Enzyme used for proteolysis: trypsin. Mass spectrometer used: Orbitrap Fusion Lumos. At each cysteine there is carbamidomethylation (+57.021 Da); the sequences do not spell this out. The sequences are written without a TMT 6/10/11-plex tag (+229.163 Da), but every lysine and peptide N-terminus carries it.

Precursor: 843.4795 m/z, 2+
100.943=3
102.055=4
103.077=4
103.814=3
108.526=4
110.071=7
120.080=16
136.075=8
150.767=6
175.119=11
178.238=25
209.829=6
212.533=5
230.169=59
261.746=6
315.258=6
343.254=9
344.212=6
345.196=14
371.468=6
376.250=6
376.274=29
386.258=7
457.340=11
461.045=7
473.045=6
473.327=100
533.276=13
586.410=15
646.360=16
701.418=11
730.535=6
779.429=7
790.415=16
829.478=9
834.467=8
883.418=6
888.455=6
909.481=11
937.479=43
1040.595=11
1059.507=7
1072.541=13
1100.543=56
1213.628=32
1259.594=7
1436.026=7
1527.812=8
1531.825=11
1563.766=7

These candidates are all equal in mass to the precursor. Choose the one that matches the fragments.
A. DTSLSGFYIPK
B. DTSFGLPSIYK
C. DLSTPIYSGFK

DTSLSGFYIPK (A).

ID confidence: 0.99
Peak annotations:
- imm(F), 120.080
- imm(Y), 136.075
- cleaved tag, 230.169
- b1, 345.196
- y1, 376.274
- y2, 473.327
- b3, 533.276
- y3, 586.410
- b4, 646.360
- b6, 790.415
- p-H2O(2+), 834.467
- a7, 909.481
- b7, 937.479
- y7, 1040.595
- a8, 1072.541
- b8, 1100.543
- b9, 1213.628